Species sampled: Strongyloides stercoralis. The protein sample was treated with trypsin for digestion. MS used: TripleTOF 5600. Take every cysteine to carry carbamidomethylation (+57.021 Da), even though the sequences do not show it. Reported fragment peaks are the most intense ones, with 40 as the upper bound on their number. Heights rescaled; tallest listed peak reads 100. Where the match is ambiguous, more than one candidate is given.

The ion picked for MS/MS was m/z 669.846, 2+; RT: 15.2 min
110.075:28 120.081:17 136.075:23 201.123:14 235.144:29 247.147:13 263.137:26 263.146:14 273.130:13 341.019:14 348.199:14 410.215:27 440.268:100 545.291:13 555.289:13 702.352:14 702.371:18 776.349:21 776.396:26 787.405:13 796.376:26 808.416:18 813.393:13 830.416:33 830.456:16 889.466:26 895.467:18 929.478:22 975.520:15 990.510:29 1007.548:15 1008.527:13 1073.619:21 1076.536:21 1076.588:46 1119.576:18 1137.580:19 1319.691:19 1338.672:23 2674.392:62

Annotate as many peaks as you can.
440.27 [y(4)] | 555.29 [y(5)] | 702.35 [y(6)] | 830.42 [y(7)] | 929.48 [y(8)] | 1076.54 [y(9)] | 263.14 [b(2)] | 410.22 [b(3)] | 813.39 [y(7)-NH3] | 235.14 [a(2)] | 1338.67 [prec] | 120.08 [immonium F] | 136.08 [immonium Y]

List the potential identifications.
YVFVQFDPAPR
Confidence in the match: 99%

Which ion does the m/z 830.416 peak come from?
Ion: y(7). m/z: 830.416. Corresponds to the last 7 residues (QFDPAPR), charge 1+.

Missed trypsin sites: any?
No missed sites.